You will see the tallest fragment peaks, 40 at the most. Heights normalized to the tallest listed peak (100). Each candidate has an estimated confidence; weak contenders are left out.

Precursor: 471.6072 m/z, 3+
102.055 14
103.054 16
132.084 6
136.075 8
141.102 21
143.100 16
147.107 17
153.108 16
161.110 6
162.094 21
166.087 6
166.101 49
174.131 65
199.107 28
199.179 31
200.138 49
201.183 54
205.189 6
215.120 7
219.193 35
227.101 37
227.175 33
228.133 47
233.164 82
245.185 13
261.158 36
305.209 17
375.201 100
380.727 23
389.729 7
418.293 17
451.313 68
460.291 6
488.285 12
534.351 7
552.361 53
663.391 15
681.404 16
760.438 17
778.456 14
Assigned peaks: 451.313 = y1 +K(itraq8) | 552.361 = y2 +T | 681.404 = y3 +E | 778.456 = y4 +P | 389.729 = y4²⁺ | 261.158 = b2 +FI | 375.201 = b3 +N | 488.285 = b4 +L | 534.351 = y2-H2O | 663.391 = y3-H2O | 760.438 = y4-H2O | 380.727 = y4-H2O²⁺ | 233.164 = a2 | 460.291 = a4 | 199.107 = internal PE-CO | 200.138 = internal IN-CO | 227.101 = internal PE | 228.133 = internal IN | 102.055 = Imm-E | 305.209 = tag ion
Plausible peptides:
* FINLFPETK(itraq8): 99%
PTMs: an iTRAQ 8-plex tag on K9
Molecular formula: C61[13C]7H105N14[15N]O17
Calculated mass: 1411.8018 Da
Mass error: -1.4 ppm
Bond coverage: 7 of 8
Neutral mass: 1411.800 Da
Residues whose order the peaks leave open: F1-I2

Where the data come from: Digested with trypsin. The mass spectrometer was Q Exactive.